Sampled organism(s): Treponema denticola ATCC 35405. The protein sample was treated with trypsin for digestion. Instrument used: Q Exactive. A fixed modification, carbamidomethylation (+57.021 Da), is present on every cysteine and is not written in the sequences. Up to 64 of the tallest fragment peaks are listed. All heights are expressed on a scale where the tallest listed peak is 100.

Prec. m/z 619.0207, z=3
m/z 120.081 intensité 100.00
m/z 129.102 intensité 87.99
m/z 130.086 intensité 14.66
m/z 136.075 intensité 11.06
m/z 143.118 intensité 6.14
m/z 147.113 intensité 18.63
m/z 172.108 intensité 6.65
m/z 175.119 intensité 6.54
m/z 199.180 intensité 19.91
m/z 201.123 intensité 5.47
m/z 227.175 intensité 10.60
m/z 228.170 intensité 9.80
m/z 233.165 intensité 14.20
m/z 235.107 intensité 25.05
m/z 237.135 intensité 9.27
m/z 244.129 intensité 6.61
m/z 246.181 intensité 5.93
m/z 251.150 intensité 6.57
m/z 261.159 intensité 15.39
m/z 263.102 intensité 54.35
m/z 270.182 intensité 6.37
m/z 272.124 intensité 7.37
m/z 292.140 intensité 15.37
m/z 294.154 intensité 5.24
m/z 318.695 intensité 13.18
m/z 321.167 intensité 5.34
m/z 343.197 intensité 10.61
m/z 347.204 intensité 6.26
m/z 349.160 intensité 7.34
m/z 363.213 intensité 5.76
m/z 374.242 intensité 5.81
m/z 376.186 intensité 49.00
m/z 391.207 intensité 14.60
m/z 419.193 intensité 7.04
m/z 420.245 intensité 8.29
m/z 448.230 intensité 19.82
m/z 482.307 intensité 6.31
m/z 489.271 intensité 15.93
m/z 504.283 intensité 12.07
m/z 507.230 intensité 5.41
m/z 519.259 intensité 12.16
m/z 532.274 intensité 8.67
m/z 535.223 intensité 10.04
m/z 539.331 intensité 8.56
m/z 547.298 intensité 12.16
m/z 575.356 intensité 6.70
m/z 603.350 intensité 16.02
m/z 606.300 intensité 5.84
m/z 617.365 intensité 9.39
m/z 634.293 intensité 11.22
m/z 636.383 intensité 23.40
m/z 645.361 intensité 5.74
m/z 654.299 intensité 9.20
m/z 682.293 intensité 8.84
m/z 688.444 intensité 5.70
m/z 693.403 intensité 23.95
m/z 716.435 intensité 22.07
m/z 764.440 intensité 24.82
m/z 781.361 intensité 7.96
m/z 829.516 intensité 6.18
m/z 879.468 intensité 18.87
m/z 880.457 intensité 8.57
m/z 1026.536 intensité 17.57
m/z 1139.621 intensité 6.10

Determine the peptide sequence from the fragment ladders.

A neutral mass of 1854.040 Da follows from the precursor at m/z 619.0207 with charge 3+.

The y series goes from the C-terminus, and its starting value is water plus a proton (19.018):
y1 147.113: +128.095 = K
y2 246.181: +99.068 = V
y4 482.307: +236.126 = a gap that may be H + V (this step gives no order)
y5 539.331: +57.024 = G
y6 636.383: +97.052 = P
y7 693.403: +57.020 = G
y8 764.440: +71.037 = A
y9 879.468: +115.028 = D
y10 1026.536: +147.068 = F
y11 1139.621: +113.085 = L/I
Subtract the last y ion from the whole peptide (MH+): 715.43 = a stretch of undetermined residues

The b series is read from the N-terminus and starts from a proton (1.007):
b2 228.170: +227.163 = a gap that may be K + V (this step gives no order)
b3 343.197: +115.027 = D
b5 603.350: +260.153 = a gap that may be F + L/I (this step gives no order)
b6 716.435: +113.085 = L/I
b7 829.516: +113.081 = L/I

Partial sequence: (227.163 Da)D(260.153 Da)LLFDAGPG(236.126 Da)VK. Mass does not tell L from I, so L stands for either.

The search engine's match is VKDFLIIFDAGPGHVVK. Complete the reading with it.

227.163: VK, 227.163 by calculation
260.153: FL, 260.152 by calculation
236.126: HV, 236.127 by calculation
Its calculated mass is 1854.040 Da, and the precursor gives 1854.040.

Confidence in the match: high
Fragment annotation:
m/z 147.113: y(1) +K
m/z 246.181: y(2) +V
m/z 482.307: y(4) +HV
m/z 539.331: y(5) +G
m/z 636.383: y(6) +P
m/z 318.695: y(6) 2+
m/z 693.403: y(7) +G
m/z 347.204: y(7) 2+
m/z 764.440: y(8) +A
m/z 879.468: y(9) +D
m/z 1026.536: y(10) +F
m/z 1139.621: y(11) +I
m/z 228.170: b(2) +VK
m/z 343.197: b(3) +D
m/z 603.350: b(5) +FL
m/z 716.435: b(6) +I
m/z 829.516: b(7) +I
m/z 129.102: y(1)-H2O
m/z 130.086: y(1)-NH3
m/z 575.356: a(5)
m/z 688.444: a(6)
m/z 292.140: int PGH
m/z 294.154: int GHV
m/z 349.160: int GPGH
m/z 374.242: int FLI
m/z 376.186: int DFL
m/z 391.207: int PGHV
m/z 489.271: int DFLI
m/z 504.283: int KDFL
m/z 120.081: imm(F)